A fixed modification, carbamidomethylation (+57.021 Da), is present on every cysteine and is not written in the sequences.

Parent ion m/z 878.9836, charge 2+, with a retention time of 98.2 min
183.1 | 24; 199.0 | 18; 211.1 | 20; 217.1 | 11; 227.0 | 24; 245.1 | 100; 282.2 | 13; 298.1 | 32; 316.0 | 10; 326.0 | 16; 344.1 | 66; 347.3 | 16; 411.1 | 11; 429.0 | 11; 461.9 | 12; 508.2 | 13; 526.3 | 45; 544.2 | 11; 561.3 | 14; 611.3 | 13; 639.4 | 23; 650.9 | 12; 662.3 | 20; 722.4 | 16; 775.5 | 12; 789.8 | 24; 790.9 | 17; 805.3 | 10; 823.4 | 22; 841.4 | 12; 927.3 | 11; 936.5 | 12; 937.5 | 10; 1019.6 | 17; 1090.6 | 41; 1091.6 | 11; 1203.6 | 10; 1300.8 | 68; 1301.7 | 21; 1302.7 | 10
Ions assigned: 347.3 is y3 | 561.3 is y5 | 662.3 is y6 | 775.5 is y7 | 1019.6 is y9 | 1090.6 is y10 | 1203.6 is y11 | 1300.8 is y12 | 650.9 is y12++ | 245.1 is b2 | 344.1 is b3 | 227.0 is b2-H2O | 526.3 is a5 | 639.4 is a6 | 217.1 is a2 or y2-NH3 | 1091.6 is y10 M+1 | 1301.7 is y12 M+1
Candidate: EDVLPLAEDITTILSK
Certainty: very strong
Formula: C78H133N17O28
Precursor error: +1.2 ppm
Bond coverage: 10 of 15
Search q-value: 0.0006
Precursor neutral mass: 1755.953 Da
Termini: one end was not made by the enzyme

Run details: Protein digestion was performed with trypsin. Fragmentation | HCD. Fragment tolerance: 0.5 m/z.